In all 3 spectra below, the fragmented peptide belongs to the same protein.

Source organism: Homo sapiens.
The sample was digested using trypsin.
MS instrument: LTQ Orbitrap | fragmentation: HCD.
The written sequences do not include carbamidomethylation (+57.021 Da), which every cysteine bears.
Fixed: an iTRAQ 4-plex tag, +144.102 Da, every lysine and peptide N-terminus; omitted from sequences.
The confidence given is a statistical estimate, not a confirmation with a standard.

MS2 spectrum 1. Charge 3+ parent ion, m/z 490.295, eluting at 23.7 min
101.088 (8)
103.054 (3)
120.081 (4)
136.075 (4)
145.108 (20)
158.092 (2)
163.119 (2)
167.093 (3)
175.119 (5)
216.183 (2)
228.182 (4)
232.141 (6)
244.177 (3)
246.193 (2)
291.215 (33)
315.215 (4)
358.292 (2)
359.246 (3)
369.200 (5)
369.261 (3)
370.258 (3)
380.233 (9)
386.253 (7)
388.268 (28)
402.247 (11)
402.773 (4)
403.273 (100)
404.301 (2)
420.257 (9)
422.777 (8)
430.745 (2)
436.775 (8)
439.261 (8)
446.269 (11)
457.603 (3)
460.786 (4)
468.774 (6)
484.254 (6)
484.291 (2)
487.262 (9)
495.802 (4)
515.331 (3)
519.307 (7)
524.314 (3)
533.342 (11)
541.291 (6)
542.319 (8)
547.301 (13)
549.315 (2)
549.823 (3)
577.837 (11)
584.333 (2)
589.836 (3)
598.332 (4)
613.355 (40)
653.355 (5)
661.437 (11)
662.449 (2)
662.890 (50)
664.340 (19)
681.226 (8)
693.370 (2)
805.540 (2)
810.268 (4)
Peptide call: VAAYDKLEK
P(correct): 99%
Other contenders: none found
Fragment assignments:
136.075  Imm-Y
145.108  intact tag
216.183  a1
244.177  b1
291.215  y1
315.215  b2
386.253  b3
402.247  y2-H2O
403.273  y4²⁺
420.257  y2
460.786  y5²⁺
468.774  b6²⁺
484.291  p-H2O³⁺
515.331  y3-H2O
533.342  y3
542.319  y6²⁺
549.315  b4
577.837  y7²⁺
589.836  b8²⁺
613.355  y8²⁺
664.340  b5
805.540  y4

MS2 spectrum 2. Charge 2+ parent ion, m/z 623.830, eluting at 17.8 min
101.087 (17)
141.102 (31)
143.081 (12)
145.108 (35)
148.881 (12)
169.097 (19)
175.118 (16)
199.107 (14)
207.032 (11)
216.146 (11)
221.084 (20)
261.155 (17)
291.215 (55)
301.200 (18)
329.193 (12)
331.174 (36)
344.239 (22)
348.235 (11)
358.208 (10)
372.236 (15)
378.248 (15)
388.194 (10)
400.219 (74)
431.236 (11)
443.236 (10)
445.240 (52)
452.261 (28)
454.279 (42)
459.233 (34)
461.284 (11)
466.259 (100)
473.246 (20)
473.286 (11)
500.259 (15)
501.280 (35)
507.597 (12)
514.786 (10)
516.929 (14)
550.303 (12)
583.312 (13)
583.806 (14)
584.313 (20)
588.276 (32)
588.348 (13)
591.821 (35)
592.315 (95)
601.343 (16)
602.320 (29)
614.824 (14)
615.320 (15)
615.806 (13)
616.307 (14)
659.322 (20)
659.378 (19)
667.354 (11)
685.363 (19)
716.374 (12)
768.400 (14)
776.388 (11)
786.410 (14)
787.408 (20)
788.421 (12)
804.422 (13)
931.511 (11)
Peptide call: ADGAEAKPAE
P(correct): 99%
Other contenders: none found
Fragment assignments:
145.108  intact tag
216.146  b1
331.174  b2
388.194  b3
431.236  a4
459.233  b4
466.259  b7²⁺
473.286  int(EAK)
514.786  b8²⁺
550.303  b9²⁺
588.276  b5
588.348  y4
614.824  p-H2O²⁺
615.320  p-NH3²⁺
788.421  y6
931.511  b7

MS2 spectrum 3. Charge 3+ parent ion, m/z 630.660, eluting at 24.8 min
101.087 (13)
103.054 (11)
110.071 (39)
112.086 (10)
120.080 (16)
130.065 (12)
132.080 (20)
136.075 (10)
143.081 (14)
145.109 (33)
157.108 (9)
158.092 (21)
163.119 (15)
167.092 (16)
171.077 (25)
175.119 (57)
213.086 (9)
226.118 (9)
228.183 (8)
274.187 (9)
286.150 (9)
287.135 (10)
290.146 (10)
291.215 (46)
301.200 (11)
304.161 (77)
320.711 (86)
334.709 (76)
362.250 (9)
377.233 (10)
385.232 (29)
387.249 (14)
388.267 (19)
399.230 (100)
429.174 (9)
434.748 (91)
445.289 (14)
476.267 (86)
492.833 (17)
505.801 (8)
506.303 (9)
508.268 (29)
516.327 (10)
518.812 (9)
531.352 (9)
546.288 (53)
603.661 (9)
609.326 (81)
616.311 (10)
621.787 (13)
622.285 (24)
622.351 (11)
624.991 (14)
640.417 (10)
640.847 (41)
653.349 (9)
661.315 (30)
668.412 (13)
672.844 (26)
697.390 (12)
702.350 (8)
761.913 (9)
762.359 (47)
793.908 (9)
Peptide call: NKHEAM[Oxidation]ITDLEER
P(correct): 99%
Other contenders: none found
Fragment assignments:
110.071  Imm-H
112.086  Imm-R-NH3
145.109  intact tag
157.108  y1-H2O
158.092  y1-NH3
175.119  y1
286.150  y2-H2O
287.135  y2-NH3
304.161  y2
334.709  b3²⁺
399.230  b4²⁺
434.748  b5²⁺
508.268  b6²⁺
531.352  b2
546.288  y4
609.326  p-CH4SO³⁺
640.417  a3
661.315  y5
668.412  b3
672.844  b9²⁺
762.359  y6
793.908  b11²⁺

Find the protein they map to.
Myosin-9 (MYH9, P35579).